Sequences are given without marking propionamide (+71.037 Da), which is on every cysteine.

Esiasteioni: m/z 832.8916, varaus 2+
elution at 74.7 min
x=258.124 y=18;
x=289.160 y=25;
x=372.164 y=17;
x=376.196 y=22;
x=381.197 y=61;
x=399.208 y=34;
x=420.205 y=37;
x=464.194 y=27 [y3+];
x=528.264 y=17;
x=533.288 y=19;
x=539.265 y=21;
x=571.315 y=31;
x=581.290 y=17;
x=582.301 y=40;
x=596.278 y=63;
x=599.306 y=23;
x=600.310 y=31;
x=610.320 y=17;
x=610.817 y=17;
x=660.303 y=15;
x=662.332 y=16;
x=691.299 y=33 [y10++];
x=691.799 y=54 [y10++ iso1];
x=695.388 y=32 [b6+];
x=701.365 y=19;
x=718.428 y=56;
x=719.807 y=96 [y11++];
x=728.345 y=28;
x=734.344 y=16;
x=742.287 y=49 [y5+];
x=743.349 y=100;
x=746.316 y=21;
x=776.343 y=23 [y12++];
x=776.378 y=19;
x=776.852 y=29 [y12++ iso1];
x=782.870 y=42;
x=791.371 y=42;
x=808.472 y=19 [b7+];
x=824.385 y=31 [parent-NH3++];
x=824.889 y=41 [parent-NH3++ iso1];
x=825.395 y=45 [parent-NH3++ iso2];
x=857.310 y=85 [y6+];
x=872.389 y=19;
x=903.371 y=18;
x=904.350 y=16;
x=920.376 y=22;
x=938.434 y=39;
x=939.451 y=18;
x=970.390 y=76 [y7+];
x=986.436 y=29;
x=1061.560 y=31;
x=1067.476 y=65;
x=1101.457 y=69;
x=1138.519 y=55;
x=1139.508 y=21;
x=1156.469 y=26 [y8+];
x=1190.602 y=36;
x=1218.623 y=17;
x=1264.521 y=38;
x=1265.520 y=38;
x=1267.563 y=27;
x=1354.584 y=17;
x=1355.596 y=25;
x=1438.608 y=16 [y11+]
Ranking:
- LLGPQWLDYDCDR 99%
Modified residues: only the fixed ones
Monoisotopic mass: 1663.7664 Da
Intensity explained: 31%
Bonds covered: 8 of 12
Protein match: MTOR-associated protein MEAK7 (MEAK7, Q6P9B6)
Position in protein: 181-193
Species: Homo sapiens
Neutral mass: 1663.769 Da
Residues the ladder does not order: P4-Q5, Y9-D10, C11-R13
Probably co-isolated: TPLSEAEFEEIMNR, charge 2, m/z 833.39; its peaks: y2+ 289.160, y3+ 420.205, b5+ 528.264, y4+ 533.288, b6+ 599.306, y5+ 662.332, b7+ 728.345, y6+ 791.371, y8+ 1067.476, y9+ 1138.519, y10+ 1267.563

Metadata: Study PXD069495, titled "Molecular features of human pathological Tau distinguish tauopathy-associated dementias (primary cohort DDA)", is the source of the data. Sample origin: Homo sapiens. Sample conditions: material: cerebral cortex; clinical group: Alzheimer disease; extract: sarkosyl-insoluble fraction. The proteins underwent trypsin digestion. Run on timsTOF Pro.